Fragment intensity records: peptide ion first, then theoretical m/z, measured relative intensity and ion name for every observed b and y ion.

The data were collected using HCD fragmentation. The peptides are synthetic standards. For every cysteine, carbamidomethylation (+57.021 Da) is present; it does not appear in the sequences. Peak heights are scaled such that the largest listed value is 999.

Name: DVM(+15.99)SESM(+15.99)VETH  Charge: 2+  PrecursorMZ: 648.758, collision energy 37
156.077 999 y1
215.103 529 b2
257.124 739 y2
362.138 310 b3
386.167 320 y3
449.170 20 b4
485.235 240 y4
541.710 20 y9^2
632.271 120 y5
719.303 310 y6
848.345 130 y7
935.378 230 y8
1082.413 50 y9

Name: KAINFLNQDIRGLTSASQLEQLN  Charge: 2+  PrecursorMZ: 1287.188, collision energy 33
133.061 973 y1
200.139 474 b2
246.145 474 y2
313.223 999 b3
374.203 128 y3
427.266 218 b4
503.246 38 y4
574.335 525 b5
687.419 359 b6
742.423 64 b13^2
801.462 141 b7
836.462 51 b15^2
871.981 90 b16^2
915.497 320 b17^2
929.520 90 b8
979.526 103 b18^2
1036.068 90 b19^2
1044.547 307 b9
1100.590 115 b20^2
1157.631 141 b10

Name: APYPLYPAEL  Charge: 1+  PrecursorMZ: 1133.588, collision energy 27
169.097 20 b2
332.160 60 b3
429.234 300 y4
542.297 200 b5
592.298 190 y5
705.361 999 b6
802.435 549 y7
873.451 60 b8
965.498 130 y8
1002.493 150 b9
1062.551 30 y9

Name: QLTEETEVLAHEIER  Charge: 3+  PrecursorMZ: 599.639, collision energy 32
175.119 250 y1
242.150 190 b2
304.162 100 y2
342.177 460 y5^2
343.198 40 b3
377.696 260 y6^2
417.246 250 y3
434.238 310 y7^2
483.772 290 y8^2
546.288 470 y4
548.293 180 y9^2
598.817 549 y10^2
663.338 599 y11^2
683.347 829 y5
702.330 20 b6
727.860 330 y12^2
754.384 999 y6
778.384 659 y13^2
831.373 20 b7
834.926 50 y14^2
867.468 729 y7
966.537 260 y8
1095.579 140 y9
1196.627 100 y10
1325.670 50 y11